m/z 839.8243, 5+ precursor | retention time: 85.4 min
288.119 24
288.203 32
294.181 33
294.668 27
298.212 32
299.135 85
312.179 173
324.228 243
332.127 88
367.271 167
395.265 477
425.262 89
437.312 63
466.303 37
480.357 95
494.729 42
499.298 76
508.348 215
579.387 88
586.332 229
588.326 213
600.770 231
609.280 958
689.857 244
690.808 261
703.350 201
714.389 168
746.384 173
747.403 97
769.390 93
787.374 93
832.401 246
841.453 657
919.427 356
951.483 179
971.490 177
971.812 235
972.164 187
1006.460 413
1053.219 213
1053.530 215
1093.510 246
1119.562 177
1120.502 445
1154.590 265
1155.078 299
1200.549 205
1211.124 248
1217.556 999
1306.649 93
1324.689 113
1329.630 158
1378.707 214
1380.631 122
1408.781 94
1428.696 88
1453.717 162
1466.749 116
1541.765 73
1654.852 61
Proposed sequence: APILIATDVASRGLDVEDVKFVINYDYPNSSEDYIHR, fairly confident
Chemical formula: C188H288N48O61
Monoisotopic mass: 4194.0910 Da
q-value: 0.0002
Organism: Mus musculus
Precursor neutral mass: 4194.085 Da
Order not fixed by the main ion series: A1-L4, T7-D26, H36-R37
Interpreted peaks:
- 288.12: internal ATD
- 294.67: y4^2
- 298.21: internal LIA
- 299.14: internal PNS
- 312.18: y2
- 324.23: internal PIL
- 367.27: a4
- 395.27: b4
- 425.26: y3
- 437.31: internal PILI
- 480.36: a5
- 494.73: y8-H2O^2
- 508.35: b5
- 579.39: b6
- 588.33: y4
- 600.77: y10-NH3^2
- 609.28: y10^2
- 690.81: y11^2
- 703.35: y5
- 832.40: y6
- 919.43: y7
- 1006.46: y8
- 1120.50: y9
- 1217.56: y10
- 1380.63: y11

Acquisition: The sample material stems from Mus musculus. Recorded for this sample: material: nuclear extract; extract: GFP-trap immunoprecipitate. The sample was digested using trypsin. Run on Q Exactive HF-X, fragmented with HCD.